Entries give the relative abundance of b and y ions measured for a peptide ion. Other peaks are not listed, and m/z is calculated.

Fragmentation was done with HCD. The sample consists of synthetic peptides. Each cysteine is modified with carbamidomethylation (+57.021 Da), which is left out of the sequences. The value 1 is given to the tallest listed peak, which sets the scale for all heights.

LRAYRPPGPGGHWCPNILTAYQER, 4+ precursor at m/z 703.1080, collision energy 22
peak 175.119 0.04 [y1],
peak 432.220 0.05 [y3],
peak 482.590 0.05 [b13^3+],
peak 535.933 0.71 [b14^3+],
peak 568.284 0.03 [b15^3+],
peak 595.283 0.12 [y4],
peak 602.820 0.50 [y10^2+],
peak 606.299 0.49 [b16^3+],
peak 630.341 0.28 [b12^2+],
peak 643.993 1.00 [b17^3+],
peak 666.321 0.19 [y5],
peak 681.688 0.56 [b18^3+],
peak 682.835 0.11 [y11^2+],
peak 684.995 0.05 [y18^3+],
peak 715.371 0.17 [b19^3+],
peak 723.381 0.18 [b13^2+],
peak 739.050 0.03 [b20^3+],
peak 767.368 0.50 [y6],
peak 769.380 0.04 [y20^3+],
peak 775.875 0.06 [y12^2+],
peak 803.396 0.48 [b14^2+],
peak 880.452 0.42 [y7],
peak 908.944 0.03 [b16^2+],
peak 993.536 0.07 [y8],
peak 1204.632 0.21 [y10]

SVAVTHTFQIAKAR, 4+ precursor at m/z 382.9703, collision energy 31
peak 175.119 0.64 [y1],
peak 187.108 0.35 [b2],
peak 223.148 0.14 [y4^2+],
peak 246.156 0.18 [y2],
peak 258.145 0.10 [b3],
peak 357.213 0.04 [b4],
peak 357.873 0.17 [y9^3+],
peak 374.251 0.46 [y3],
peak 391.556 0.28 [y10^3+],
peak 417.253 0.09 [y7^2+],
peak 445.288 1.00 [y4],
peak 448.258 0.09 [y12^3+],
peak 467.777 0.19 [y8^2+],
peak 486.251 0.09 [b9^2+],
peak 536.307 0.35 [y9^2+],
peak 558.372 0.42 [y5],
peak 586.830 0.37 [y10^2+],
peak 636.365 0.10 [y11^2+],
peak 686.431 0.22 [y6],
peak 833.499 0.28 [y7],
peak 934.547 0.42 [y8]

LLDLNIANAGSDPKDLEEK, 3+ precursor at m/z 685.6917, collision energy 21
peak 147.113 0.02 [y1],
peak 227.175 0.30 [b2],
peak 276.155 0.02 [y2],
peak 342.202 0.19 [b3],
peak 429.732 0.06 [y7^2+],
peak 455.286 0.07 [b4],
peak 518.282 0.02 [y4],
peak 569.329 0.06 [b5],
peak 594.791 0.02 [y11^2+],
peak 651.812 0.07 [y12^2+],
peak 682.413 0.06 [b6],
peak 687.331 0.50 [y13^2+],
peak 743.873 0.19 [y14^2+],
peak 800.894 0.34 [y15^2+],
peak 857.436 0.18 [y16^2+],
peak 858.457 0.09 [y7],
peak 914.950 1.00 [y17^2+],
peak 971.492 0.10 [y18^2+],
peak 1197.611 0.02 [b12],
peak 1373.654 0.01 [y13]

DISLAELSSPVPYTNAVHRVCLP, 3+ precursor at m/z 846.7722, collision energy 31
peak 116.071 0.13 [y1],
peak 229.118 0.38 [b2],
peak 316.150 0.52 [b3],
peak 429.234 0.17 [b4],
peak 500.271 0.16 [b5],
peak 629.314 0.23 [b6],
peak 644.355 0.15 [y5],
peak 713.867 1.00 [y12^2+],
peak 781.414 0.20 [y6],
peak 811.927 0.45 [y14^2+],
peak 855.443 0.43 [y15^2+],
peak 880.482 0.13 [y7],
peak 898.959 0.55 [y16^2+],
peak 955.501 0.28 [y17^2+],
peak 1020.023 0.21 [y18^2+],
peak 1055.541 0.27 [y19^2+],
peak 1065.562 0.09 [y9],
peak 1166.610 0.14 [y10],
peak 1426.726 0.38 [y12],
peak 1525.794 0.09 [y13]